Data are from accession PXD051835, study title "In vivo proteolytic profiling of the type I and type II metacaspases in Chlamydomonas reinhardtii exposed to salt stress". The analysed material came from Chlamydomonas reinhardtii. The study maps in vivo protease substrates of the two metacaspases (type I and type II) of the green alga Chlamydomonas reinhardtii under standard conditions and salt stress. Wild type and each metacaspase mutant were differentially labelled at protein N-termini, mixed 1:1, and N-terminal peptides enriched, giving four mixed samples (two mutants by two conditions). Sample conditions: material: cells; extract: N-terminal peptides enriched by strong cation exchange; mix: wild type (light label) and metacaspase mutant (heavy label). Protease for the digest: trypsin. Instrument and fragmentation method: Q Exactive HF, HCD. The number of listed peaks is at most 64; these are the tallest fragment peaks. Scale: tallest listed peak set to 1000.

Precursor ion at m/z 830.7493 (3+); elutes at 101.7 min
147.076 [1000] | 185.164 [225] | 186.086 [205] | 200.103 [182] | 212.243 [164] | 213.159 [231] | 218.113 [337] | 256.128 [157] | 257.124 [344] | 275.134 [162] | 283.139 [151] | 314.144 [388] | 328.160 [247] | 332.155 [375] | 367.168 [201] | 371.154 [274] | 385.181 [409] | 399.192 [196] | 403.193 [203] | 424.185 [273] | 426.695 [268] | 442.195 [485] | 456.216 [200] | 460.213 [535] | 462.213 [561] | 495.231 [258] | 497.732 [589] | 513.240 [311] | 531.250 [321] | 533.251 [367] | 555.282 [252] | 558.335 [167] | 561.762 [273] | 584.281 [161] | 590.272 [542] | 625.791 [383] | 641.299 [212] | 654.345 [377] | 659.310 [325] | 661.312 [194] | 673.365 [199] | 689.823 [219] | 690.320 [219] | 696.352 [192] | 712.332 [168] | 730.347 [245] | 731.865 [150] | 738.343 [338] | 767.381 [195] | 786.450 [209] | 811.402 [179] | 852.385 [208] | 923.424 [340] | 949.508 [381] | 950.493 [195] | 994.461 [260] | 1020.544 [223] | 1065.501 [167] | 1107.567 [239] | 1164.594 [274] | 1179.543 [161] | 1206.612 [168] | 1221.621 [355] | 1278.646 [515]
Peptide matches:
#1 LVPASDAPAGAGGAAAGGAAGAVAGAAGAGGAQ (90%)
Modifications: none
Error: +0.1 ppm
Share of listed intensity explained: 37%
Backbone bonds with an ion: 13 of 32
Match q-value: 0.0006
From protein: DUF3172 domain-containing protein (CHLRE_10g453000v5, A0A2K3DBA9)
Residues: 209-241
Measured neutral mass: 2489.226 Da
What each peak is: 147.076 y1, 218.113 y2, 275.134 y3, 332.155 y4, 403.193 y5, 460.213 y6, 531.250 y7, 659.310 y9, 730.347 y10, 213.159 b2, 654.345 b7, 950.493 b11, 1206.612 b15, 200.103 y2-H2O, 257.124 y3-H2O, 314.144 y4-H2O, 185.164 a2, 186.086 int GAG, 256.128 int PAS, 371.154 int PASD, 442.195 int PASDA